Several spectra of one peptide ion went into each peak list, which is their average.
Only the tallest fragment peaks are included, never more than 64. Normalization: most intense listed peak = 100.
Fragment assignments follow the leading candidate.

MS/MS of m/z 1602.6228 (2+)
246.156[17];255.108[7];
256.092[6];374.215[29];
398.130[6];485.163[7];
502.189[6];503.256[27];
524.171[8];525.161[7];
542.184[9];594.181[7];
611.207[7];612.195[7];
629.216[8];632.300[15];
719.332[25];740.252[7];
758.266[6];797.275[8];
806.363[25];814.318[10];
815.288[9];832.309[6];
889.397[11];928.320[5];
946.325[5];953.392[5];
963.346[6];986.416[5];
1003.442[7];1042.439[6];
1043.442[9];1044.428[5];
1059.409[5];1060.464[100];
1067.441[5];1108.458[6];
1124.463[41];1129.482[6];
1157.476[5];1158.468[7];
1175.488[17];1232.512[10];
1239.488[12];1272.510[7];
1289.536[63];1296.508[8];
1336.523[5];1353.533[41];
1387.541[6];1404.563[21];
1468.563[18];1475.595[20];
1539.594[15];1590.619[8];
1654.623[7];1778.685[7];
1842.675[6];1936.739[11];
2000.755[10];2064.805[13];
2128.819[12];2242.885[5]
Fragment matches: 246.16 [y2]; 374.22 [y3]; 503.26 [y4]; 632.30 [y5]; 719.33 [y6]; 806.36 [y7]; 953.39 [y8]; 1067.44 [y9]; 1124.46 [y10]; 1239.49 [y11]; 1296.51 [y12]; 1353.53 [y13]; 1468.56 [y14]; 1539.59 [y15]; 1654.62 [y16]; 1842.68 [y18]; 2000.76 [y20]; 2128.82 [y22]; 502.19 [b5]; 832.31 [b9]; 963.35 [b10]; 889.40 [y8-64]; 1003.44 [y9-64]; 1060.46 [y10-64]; 1175.49 [y11-64]; 1232.51 [y12-64]; 1289.54 [y13-64]; 1404.56 [y14-64]; 1475.60 [y15-64]; 1590.62 [y16-64]; 1778.69 [y18-64]; 1936.74 [y20-64]; 2064.81 [y22-64]; 255.11 [b3-18]; 256.09 [b3-17]; 485.16 [b5-17]; 542.18 [b6-17]; 629.22 [b7-17]; 946.33 [b10-17]; 1059.41 [b11-17]
Top candidate: NASNDGSEGMLGAGTGMDAN[Deamidated]GGN[Deamidated]GNM[Oxidation]SSEEQAR
Confidence in the match: high, 99%
Alternative assignments: -
Mods: deamidation on N20, deamidation on N23 and oxidation on M26 | Theoretical neutral mass: 3203.2310 Da | Taxon: Escherichia coli

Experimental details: The sample analysed here came from Escherichia coli. The spectra were recorded with HCD fragmentation.